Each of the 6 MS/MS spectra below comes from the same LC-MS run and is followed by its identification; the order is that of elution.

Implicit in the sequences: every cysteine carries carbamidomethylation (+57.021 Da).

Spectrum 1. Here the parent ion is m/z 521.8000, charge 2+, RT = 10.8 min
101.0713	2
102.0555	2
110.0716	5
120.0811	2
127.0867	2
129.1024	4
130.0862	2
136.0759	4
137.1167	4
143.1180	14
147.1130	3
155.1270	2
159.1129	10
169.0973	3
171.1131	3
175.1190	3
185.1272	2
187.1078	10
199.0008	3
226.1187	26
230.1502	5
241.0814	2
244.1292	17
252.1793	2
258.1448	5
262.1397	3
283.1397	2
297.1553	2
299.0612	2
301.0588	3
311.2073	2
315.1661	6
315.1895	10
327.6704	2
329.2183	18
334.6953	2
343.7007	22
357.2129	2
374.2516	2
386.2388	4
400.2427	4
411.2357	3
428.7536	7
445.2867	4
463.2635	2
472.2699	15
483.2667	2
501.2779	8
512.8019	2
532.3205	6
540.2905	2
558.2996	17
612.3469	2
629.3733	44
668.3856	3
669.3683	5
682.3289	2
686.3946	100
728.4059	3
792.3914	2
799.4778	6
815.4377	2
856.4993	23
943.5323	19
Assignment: VSGIGPSAARK (high, 90%)
Fragment ions:
mz,ion
686.3946,y7
629.3733,y6
226.1187,b3-H2O
856.4993,y9
343.7007,y7++
943.5323,y10
329.2183,a4
244.1292,b3
472.2699,y10++
143.1180,internal GI-CO
315.1895,y6++
159.1129,a2
187.1078,b2
428.7536,y9++
532.3205,y5
799.4778,y8
315.1661,internal SGIG
258.1448,internal SGI
400.2427,y8++
129.1024,y1-H2O
445.2867,y4
171.1131,internal GI
169.0973,b2-H2O
668.3856,y7-H2O
147.1130,y1
374.2516,y3
512.8019,prec-H2O++
357.2129,b4
612.3469,y6-NH3
463.2635,y10-H2O++
334.6953,y7-H2O++
483.2667,internal PSAAR
130.0862,y1-NH3

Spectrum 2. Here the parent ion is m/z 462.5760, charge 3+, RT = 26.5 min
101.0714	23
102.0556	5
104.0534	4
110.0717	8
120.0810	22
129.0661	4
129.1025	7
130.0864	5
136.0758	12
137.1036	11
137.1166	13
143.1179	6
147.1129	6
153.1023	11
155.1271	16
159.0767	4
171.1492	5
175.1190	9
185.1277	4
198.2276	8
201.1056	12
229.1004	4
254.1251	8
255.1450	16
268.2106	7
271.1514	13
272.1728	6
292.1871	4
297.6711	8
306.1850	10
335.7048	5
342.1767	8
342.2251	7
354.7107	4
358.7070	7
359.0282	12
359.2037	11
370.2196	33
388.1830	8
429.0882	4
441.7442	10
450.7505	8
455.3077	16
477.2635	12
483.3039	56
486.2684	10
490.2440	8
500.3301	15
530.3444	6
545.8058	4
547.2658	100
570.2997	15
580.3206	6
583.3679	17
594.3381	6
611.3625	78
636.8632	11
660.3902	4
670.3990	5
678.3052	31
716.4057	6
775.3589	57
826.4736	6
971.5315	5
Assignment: NRVIQPMGMSPR (very high, 99%)
Fragment ions:
mz,ion
547.2658,y5
611.3625,b5
775.3589,y7
483.3039,b4
370.2196,b3
678.3052,y6
101.0714,imm Q
583.3679,a5
455.3077,a4
255.1450,y2-NH3
271.1514,b2
201.1056,internal PM-CO
359.2037,y3
306.1850,b5++
175.1190,y1
490.2440,y4
388.1830,y7++
342.1767,y3-NH3
254.1251,b2-NH3
297.6711,b5-NH3++
342.2251,a3
272.1728,y2
594.3381,b5-NH3
229.1004,internal PM
354.7107,b6++
104.0534,imm M

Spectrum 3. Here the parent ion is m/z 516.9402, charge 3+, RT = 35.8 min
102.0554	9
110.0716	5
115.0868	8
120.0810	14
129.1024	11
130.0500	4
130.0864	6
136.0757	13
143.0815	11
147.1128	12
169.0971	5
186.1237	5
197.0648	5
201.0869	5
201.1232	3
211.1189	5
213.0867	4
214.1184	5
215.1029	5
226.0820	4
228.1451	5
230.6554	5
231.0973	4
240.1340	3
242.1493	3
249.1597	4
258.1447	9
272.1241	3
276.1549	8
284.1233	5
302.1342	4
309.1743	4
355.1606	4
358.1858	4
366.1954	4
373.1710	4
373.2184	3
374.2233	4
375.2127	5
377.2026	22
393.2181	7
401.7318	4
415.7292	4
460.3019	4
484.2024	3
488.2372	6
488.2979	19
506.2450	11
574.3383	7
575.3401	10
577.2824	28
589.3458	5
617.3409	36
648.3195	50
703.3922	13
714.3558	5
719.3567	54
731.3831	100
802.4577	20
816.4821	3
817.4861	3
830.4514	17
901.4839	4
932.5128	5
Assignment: ARFLENVAAAETEK (very high, 99%)
Fragment ions:
mz,ion
731.3831,b6
719.3567,y7
648.3195,y6
617.3409,b5
577.2824,y5
377.2026,y3
802.4577,a7
488.2979,b4
830.4514,b7
120.0810,imm F
703.3922,a6
147.1128,y1
143.0815,internal AA
506.2450,y4
129.1024,y1-H2O
258.1447,y2-H2O
102.0554,imm E
115.0868,internal AA-CO
276.1549,y2
488.2372,y4-H2O
130.0864,y1-NH3
214.1184,internal NV
284.1233,internal AET-H2O
201.0869,internal AE
714.3558,b6-NH3
589.3458,a5
228.1451,b2
375.2127,b3
186.1237,internal NV-CO
211.1189,b2-NH3
302.1342,internal AET
231.0973,internal ET
901.4839,b8
460.3019,a4
373.1710,internal AAET
415.7292,b7++
366.1954,b6++
213.0867,internal ET-H2O
358.1858,b3-NH3
309.1743,b5++
272.1241,internal AAE
242.1493,internal VAA

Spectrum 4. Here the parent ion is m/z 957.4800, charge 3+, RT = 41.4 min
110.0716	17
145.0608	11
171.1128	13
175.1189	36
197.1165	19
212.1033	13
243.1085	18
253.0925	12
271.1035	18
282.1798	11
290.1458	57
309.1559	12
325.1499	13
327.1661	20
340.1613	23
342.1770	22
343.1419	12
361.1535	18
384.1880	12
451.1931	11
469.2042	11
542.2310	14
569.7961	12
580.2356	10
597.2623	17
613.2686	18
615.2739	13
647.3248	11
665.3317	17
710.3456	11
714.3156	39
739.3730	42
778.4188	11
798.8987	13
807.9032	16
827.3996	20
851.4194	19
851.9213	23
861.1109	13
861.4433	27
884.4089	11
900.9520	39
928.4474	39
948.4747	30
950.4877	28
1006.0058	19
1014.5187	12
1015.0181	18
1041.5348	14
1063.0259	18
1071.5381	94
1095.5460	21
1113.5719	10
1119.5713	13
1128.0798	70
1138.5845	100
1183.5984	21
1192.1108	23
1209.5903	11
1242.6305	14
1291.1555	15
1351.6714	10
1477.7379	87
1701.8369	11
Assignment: GSSGPTQINQVVSHPNQPLTITAHDDR isolated at M+1 (high, 90%)
Fragment ions:
mz,ion
1138.5845,y10
1071.5381,y19++
1477.7379,y13
1128.0798,y20++
290.1458,y2
739.3730,y13++
714.3156,y6
928.4474,y8
900.9520,y16++
175.1189,y1
950.4877,y17++
1192.1108,y21++
851.9213,y15++ iso1
340.1613,internal PNQ
342.1770,internal NQV
1183.5984,y21-NH3++
327.1661,internal PTQ
827.3996,y7
851.4194,y15++
1006.0058,y18-NH3++
1063.0259,y19-NH3++
271.1035,b4-H2O
613.2686,y5
1015.0181,y18++ iso1
243.1085,internal NQ
110.0716,imm H
597.2623,b7-H2O
807.9032,y14++
1291.1555,y23++
542.2310,y4
1242.6305,y22++
1041.5348,y9
212.1033,internal PN
1119.5713,y20-NH3++
798.8987,y14-H2O++
615.2739,b7
1014.5187,y18++
253.0925,internal HD
309.1559,internal PTQ-H2O
569.7961,y10++
384.1880,internal GPTQ
469.2042,b6-H2O
145.0608,b2
1701.8369,y15
710.3456,b8-H2O

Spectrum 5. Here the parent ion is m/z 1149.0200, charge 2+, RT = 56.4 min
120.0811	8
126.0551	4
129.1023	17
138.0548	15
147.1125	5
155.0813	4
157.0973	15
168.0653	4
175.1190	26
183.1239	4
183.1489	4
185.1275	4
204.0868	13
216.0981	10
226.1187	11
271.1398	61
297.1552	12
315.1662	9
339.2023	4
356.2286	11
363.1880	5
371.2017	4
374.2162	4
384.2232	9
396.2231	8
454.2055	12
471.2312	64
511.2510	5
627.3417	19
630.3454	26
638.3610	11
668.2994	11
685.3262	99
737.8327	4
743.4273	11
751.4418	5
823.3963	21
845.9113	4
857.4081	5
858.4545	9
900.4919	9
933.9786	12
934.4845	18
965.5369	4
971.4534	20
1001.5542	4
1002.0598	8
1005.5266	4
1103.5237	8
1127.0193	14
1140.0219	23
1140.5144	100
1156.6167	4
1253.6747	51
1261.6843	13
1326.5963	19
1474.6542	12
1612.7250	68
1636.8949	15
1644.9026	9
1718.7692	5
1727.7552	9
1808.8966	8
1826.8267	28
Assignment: RAQDVDATNPNYEIMCMIR (high, 90%)
Fragment ions:
mz,ion
1140.5144,prec-NH3++
685.3262,b6
1612.7250,y13
471.2312,b4
1826.8267,y15
175.1190,y1
1140.0219,prec-H2O++
823.3963,y6
971.4534,b9
1326.5963,y10
1474.6542,b13
454.2055,b4-NH3
668.2994,b6-NH3
216.0981,internal TN
1727.7552,y14
857.4081,b8
1718.7692,b15
737.8327,b13++

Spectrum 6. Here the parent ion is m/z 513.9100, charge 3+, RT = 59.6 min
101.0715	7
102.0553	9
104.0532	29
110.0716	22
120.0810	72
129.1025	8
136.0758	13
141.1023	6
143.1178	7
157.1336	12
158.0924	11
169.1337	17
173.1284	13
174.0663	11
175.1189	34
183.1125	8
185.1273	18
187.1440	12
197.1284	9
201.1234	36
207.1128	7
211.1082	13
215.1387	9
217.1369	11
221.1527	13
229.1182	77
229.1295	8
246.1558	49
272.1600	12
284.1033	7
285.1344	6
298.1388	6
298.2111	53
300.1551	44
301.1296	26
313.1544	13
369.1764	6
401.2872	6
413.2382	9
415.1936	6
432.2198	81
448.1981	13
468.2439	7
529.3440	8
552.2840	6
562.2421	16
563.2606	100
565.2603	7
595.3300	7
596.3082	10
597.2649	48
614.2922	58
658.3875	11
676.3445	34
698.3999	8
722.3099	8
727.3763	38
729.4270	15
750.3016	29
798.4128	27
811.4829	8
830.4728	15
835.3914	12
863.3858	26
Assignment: YHFNMGLLMGEAR isolated at M+1 (high, 90%)
Fragment ions:
mz,ion
563.2606,y5
432.2198,y4
120.0810,imm F
246.1558,y2
175.1189,y1
676.3445,y6
104.0532,imm M
750.3016,b6
301.1296,b2
863.3858,b7
110.0716,imm H
562.2421,b4
136.0758,imm Y
448.1981,b3
835.3914,a7
158.0924,y1-NH3
102.0553,imm E
722.3099,a6
229.1295,y2-NH3
415.1936,y4-NH3
285.1344,internal HF

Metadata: Taxon: Homo sapiens. Conditions of this sample: strain: HEK293; material: cells; extract: total proteome; method: SILAC labelling; fraction: 04. The digest was prepared with trypsin. Fragmentation by HCD.